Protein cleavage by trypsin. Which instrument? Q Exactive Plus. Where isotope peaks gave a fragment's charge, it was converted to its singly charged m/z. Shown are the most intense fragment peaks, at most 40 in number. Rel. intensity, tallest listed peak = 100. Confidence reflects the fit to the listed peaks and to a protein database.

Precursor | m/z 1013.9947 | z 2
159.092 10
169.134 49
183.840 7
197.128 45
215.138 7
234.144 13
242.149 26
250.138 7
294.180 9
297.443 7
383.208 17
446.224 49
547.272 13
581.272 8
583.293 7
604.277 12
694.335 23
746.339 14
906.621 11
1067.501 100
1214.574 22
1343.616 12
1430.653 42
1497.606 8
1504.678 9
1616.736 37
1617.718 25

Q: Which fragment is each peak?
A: 234.144 = y2 +SK, 446.224 = y4 +PD, 547.272 = y5 +T, 694.335 = y6 +F, 1067.501 = y9 +PFE, 1214.574 = y10 +F, 1343.616 = y11 +E, 1430.653 = y12 +S, 1616.736 = y13 +W, 215.138 = b2 +LT, 197.128 = b2-H2O, 294.180 = b3-H2O, 383.208 = int. PVW, 159.092 = imm W

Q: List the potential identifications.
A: LTPVWSEFPFEFTPDSK
Match confidence: confident, 99%

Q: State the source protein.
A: prolyl oligopeptidase (SAMN05444388_102614, A0A1M5JMP6), residues 185 to 201.

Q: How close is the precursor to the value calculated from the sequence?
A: A theoretical m/z of 1013.9935 puts the error at +1.2 ppm.

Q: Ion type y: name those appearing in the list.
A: y2, y4, y5, y6, y9, y10, y11, y12 and y13.

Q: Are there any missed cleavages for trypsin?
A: It has none.